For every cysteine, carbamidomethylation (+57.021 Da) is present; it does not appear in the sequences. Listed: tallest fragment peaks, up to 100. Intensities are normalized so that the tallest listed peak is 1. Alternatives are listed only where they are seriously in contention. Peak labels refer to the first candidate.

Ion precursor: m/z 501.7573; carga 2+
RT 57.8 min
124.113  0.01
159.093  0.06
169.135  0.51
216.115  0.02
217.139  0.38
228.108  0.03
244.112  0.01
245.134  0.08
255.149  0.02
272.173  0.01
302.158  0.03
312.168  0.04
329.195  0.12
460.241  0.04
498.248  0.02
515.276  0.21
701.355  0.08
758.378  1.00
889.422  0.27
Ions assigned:
W immonium	159.093
internal GW-CO	216.115
a2	217.139
internal GW	244.112
b2	245.134
y2-NH3	255.149
y2	272.173
b3	302.158
y3-NH3	312.168
y3	329.195
y4-NH3	498.248
y4	515.276
y5	701.355
y6	758.378
y7	889.422
Top hit: LMGWWGPR
Confidence: 0.99
PTMs: none
Elemental formula: C48H67N13O9S
Theoretical neutral mass: 1001.4905 Da
Share of listed intensity explained: 80%
Bond coverage: 6 of 7
Order taken from the database: P7-R8

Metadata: Source species: Homo sapiens. Proteolytic enzyme: trypsin. Fragmentation was carried out by HCD.